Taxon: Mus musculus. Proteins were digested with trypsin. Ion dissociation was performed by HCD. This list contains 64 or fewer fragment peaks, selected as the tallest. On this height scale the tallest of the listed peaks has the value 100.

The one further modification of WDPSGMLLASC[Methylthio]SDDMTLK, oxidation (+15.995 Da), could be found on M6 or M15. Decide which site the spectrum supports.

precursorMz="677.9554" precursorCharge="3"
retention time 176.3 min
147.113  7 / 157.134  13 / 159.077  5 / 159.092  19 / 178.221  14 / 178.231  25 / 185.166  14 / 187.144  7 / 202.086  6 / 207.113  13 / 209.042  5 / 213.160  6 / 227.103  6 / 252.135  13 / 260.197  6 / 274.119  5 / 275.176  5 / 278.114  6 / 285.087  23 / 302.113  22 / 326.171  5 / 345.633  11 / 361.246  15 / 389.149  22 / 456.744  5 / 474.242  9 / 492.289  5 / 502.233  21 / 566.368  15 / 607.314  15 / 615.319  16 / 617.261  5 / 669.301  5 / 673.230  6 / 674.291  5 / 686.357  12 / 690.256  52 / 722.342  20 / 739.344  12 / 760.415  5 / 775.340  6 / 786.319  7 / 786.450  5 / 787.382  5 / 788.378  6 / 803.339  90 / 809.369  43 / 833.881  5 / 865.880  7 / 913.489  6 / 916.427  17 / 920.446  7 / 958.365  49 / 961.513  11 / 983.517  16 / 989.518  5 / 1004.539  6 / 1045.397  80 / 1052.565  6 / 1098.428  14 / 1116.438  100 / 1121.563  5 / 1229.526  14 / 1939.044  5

It sits on M6: WDPSGM[Oxidation]LLASC[Methylthio]SDDMTLK. Judged by b7 at 803.339, y9 at 1045.397 and y10 at 1116.438, the fit is to M6 and not to M15.

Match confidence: 99%
Labelled peaks:
147.113,y1 +K
260.197,y2 +L
361.246,y3 +T
492.289,y4 +M
607.314,y5 +D
722.342,y6 +D
809.369,y7 +S
958.365,y8 +C[Methylthio]
1045.397,y9 +S
1116.438,y10 +A
1229.526,y11 +L
865.880,y16^2
302.113,b2 +WD
690.256,b6
803.339,b7 +L
916.427,b8 +L
1098.428,y10-H2O
833.881,y16-CH4SO^2
739.344,b7-CH4SO
274.119,a2
159.077,int AS
389.149,int PSGM[Oxidation]
502.233,int PSGM[Oxidation]L
615.319,int PSGM[Oxidation]LL
159.092,immonium W